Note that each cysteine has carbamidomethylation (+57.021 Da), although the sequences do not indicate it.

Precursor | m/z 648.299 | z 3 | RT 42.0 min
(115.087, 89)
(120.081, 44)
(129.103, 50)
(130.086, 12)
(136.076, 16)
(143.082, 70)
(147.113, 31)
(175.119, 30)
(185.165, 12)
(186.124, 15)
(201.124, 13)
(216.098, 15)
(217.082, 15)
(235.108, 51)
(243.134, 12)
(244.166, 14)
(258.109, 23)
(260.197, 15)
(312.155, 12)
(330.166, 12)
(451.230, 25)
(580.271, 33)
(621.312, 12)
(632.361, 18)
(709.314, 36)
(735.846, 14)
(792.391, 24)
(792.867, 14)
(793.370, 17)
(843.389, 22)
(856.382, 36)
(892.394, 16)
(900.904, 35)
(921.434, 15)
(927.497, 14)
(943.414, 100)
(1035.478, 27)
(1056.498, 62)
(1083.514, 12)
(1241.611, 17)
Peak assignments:
* 175.119 = y_1 +R
* 451.230 = y_3 +FE
* 580.271 = y_4 +E
* 709.314 = y_5 +E
* 856.382 = y_6 +F
* 943.414 = y_7 +S
* 1056.498 = y_8 +I
* 1241.611 = y_10 +GK
* 621.312 = y_10++
* 735.846 = y_12++ +ND
* 792.867 = y_13++ +N
* 843.389 = y_14++ +T
* 900.904 = y_15++ +D
* 143.082 = b_2 +AA
* 258.109 = b_3 +D
* 892.394 = y_15-NH3++
* 115.087 = a_2
* 186.124 = int GK
* 201.124 = int IS
* 216.098 = int TN
* 217.082 = int DT
* 235.108 = int SF
* 120.081 = imm F
* 793.370 = y_13++ iso1
Putative peptide: AADTNNDGKISFEEFER, high, 99%
PTMs: none
Chemical formula: C82H123N23O32
Explained intensity: 73%
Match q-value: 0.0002
Neutral mass: 1941.875 Da

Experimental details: The sample derives from Actinia fragacea. Recorded for this sample: extract: SDT buffer protein extract, trypsin digest. Digested with trypsin. The mass spectrometer used was Q Exactive HF, with HCD as the fragmentation method.